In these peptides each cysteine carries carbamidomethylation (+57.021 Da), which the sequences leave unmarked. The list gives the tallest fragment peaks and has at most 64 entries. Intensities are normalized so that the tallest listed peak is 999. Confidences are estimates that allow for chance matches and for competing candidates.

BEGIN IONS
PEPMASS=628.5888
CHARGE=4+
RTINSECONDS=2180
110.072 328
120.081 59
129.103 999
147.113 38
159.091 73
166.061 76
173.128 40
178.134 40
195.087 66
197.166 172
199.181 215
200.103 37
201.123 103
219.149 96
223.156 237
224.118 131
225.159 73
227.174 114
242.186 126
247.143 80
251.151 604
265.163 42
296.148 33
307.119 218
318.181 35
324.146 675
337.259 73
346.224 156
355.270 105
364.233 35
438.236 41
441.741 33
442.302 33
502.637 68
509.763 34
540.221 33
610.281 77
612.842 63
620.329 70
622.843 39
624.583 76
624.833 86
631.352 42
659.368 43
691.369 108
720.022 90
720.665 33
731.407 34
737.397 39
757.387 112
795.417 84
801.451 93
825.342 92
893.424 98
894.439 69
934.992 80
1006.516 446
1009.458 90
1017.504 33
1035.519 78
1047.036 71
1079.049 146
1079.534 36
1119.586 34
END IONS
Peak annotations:
m/z 110.072: imm(H)
m/z 1079.049: y19++
m/z 242.186: b2
m/z 757.387: y20+++
m/z 691.369: y11++
m/z 355.270: b3
m/z 1035.519: y18++
m/z 337.259: b3-H2O
m/z 225.159: b2-NH3
m/z 1047.036: y19-CH4SO++
m/z 659.368: y11-CH4SO++
m/z 265.163: y4++
m/z 622.843: y10++
m/z 509.763: y8++
m/z 1017.504: b10
m/z 442.302: b4
Likeliest peptide: KIISSDSTGQLHLLM(+15.99)VNETRPR, probable, 90%
Chemical formula: C106H183N33O35S
Calculated mass: 2510.3275 Da
Share of listed intensity explained: 19%
Cleavages seen: 8 of 21
Stretches of unproven order: K1-I2, S5-Q10, M15-E18, T19-R22

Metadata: Sample: Homo sapiens. The peptide ions were fragmented by HCD.